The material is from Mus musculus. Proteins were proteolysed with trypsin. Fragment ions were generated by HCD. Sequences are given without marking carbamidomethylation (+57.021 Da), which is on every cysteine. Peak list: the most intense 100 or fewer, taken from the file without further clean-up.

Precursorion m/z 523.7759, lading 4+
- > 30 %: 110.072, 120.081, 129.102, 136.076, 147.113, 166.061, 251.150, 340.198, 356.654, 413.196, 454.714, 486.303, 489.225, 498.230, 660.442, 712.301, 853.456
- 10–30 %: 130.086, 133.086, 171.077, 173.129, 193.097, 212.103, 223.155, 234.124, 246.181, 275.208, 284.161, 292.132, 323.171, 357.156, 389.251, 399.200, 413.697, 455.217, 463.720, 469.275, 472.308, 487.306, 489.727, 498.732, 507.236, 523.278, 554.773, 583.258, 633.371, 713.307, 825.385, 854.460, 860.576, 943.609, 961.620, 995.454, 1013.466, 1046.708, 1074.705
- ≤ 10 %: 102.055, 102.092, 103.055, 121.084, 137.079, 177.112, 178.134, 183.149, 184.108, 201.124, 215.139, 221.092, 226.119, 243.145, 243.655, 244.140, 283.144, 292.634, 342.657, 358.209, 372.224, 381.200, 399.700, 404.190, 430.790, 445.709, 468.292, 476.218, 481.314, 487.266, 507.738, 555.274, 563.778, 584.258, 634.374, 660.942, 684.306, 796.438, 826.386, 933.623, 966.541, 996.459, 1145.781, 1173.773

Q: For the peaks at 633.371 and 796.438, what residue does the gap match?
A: Difference 163.067, in line with tyrosine (Y) (residue mass 163.063).

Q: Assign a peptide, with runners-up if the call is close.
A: SRHSDELTSLLGYFPNKK (0.99)

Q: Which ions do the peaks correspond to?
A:
* 147.113 = y1
* 275.208 = y2
* 389.251 = y3
* 486.303 = y4
* 243.655 = y4(2+)
* 633.371 = y5
* 796.438 = y6
* 853.456 = y7
* 966.541 = y8
* 244.140 = b2
* 381.200 = b3
* 583.258 = b5
* 292.132 = b5(2+)
* 712.301 = b6
* 356.654 = b6(2+)
* 825.385 = b7
* 413.196 = b7(2+)
* 463.720 = b8(2+)
* 1013.466 = b9
* 507.236 = b9(2+)
* 563.778 = b10(2+)
* 129.102 = y1-H2O
* 130.086 = y1-NH3
* 372.224 = y3-NH3
* 468.292 = y4-H2O
* 469.275 = y4-NH3
* 404.190 = b7-H2O(2+)
* 454.714 = b8-H2O(2+)
* 995.454 = b9-H2O
* 498.230 = b9-H2O(2+)
* 554.773 = b10-H2O(2+)
* 684.306 = a6
* 173.129 = SL-CO internal
* 184.108 = PN-CO internal
* 193.097 = GY-CO internal
* 201.124 = SL internal
* 212.103 = PN internal
* 215.139 = LT internal
* 221.092 = GY internal
* 243.145 = NK internal
* 340.198 = PNK internal
* 487.266 = FPNK internal
* 102.055 = immonium E
* 110.072 = immonium H
* 120.081 = immonium F
* 136.076 = immonium Y
* 121.084 = immonium F 13C
* 137.079 = immonium Y 13C
* 292.634 = b5(2+) 13C
* 357.156 = b6(2+) 13C
* 413.697 = b7(2+) 13C
* 455.217 = b8-H2O(2+) 13C
* 487.306 = y4 13C
* 498.732 = b9-H2O(2+) 13C
* 507.738 = b9(2+) 13C
* 555.274 = b10-H2O(2+) 13C
* 584.258 = b5 13C
* 634.374 = y5 13C
* 713.307 = b6 13C
* 826.386 = b7 13C
* 854.460 = y7 13C
* 996.459 = b9-H2O 13C

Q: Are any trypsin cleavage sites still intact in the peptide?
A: 2, namely after R2 and K17.

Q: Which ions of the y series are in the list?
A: y1, y2, y3, y4, y5, y6, y7 and y8.

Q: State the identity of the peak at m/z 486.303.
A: At m/z 486.303 the ion is y4, which denotes the last 4 residues (PNKK), charge 1+.

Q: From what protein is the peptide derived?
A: DNA repair protein RAD50 (Rad50, P70388), residues 557 to 574.